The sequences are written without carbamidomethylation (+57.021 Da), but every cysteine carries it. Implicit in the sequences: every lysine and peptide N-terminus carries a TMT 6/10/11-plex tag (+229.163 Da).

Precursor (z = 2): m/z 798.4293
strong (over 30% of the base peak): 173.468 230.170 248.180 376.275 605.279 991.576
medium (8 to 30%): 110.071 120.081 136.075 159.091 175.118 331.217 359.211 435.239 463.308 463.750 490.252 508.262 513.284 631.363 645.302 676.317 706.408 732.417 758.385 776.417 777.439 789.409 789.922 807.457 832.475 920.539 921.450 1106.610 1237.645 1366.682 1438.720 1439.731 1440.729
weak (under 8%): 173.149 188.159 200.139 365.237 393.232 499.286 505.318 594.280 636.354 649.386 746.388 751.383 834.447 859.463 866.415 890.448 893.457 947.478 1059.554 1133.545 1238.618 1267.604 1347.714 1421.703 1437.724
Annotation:
mz,ion
159.09,Imm-W
230.17,intact tag
331.22,a1
359.21,b1
376.28,y1
463.31,y2
490.25,b2
605.28,b3
649.39,y3
676.32,b4
706.41,y4
789.41,b5
789.92,precursor-NH3++
807.46,y5
890.45,b6
920.54,y6
947.48,b7
991.58,y7
1106.61,y8
1133.55,b8
1237.65,y9
First choice: EMN[Deamidated]ALTGWSK
Est. probability: 99%
Alternative assignments: none
Theoretical neutral mass: 1594.8431 Da | Intensity explained: 49% | Bonds covered: 9 of 9 | Species: Chaetomium thermophilum | Residues whose order the peaks leave open: none

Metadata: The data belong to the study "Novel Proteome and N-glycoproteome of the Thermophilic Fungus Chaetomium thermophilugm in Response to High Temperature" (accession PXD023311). The sample was taken from Thermochaetoides thermophila. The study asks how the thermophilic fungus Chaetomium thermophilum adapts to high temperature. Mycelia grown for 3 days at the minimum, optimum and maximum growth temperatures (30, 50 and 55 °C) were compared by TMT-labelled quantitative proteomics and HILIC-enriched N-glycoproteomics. The sample: strain: CGMCC 3.17990; material: mycelium; medium: CCM medium; time: 3 days growth; temperature: 30, 50 and 55 °C mixed in one TMT set; fraction: 1. Digestion of the proteins employed trypsin. Fragmentation: HCD; instrument: Q Exactive Plus.